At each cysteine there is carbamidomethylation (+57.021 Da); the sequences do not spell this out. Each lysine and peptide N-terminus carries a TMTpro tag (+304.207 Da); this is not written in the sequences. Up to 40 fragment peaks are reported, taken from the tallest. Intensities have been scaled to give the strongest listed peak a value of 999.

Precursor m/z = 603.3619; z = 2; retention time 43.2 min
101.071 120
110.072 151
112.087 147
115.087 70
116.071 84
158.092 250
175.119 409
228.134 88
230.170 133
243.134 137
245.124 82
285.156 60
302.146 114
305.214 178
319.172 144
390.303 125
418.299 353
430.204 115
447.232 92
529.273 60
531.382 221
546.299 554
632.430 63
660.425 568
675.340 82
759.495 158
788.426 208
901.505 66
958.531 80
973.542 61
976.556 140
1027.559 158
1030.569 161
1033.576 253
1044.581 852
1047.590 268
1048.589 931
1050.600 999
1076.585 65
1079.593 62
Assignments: 175.119: y1 +R | 319.172: y3 +GS | 447.232: y4 +Q | 546.299: y5 +V | 675.340: y6 +E | 788.426: y7 +L | 418.299: b1 +L | 531.382: b2 +L | 660.425: b3 +E | 759.495: b4 +V | 158.092: y1-NH3 | 245.124: y2-NH3 | 302.146: y3-NH3 | 430.204: y4-NH3 | 529.273: y5-NH3 | 390.303: a1 | 632.430: a3 | 228.134: internal-VQ | 243.134: internal-LE | 285.156: internal-VQG | 101.071: imm. Q | 112.087: imm. R-NH3 | 305.214: whole tag
Best candidate: LLEVQGSR, 0.99
Mods: only the fixed ones; Formula: C46[13C]7H93N13[15N]2O16; Precursor mass error: -0.6 ppm; Cleavages seen: 6 of 7; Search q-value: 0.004

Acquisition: The sample is from Homo sapiens. Conditions of this sample: strain: PC3; fraction: 12. The peptides come from proteins digested with trypsin. Measured on Q Exactive (HCD).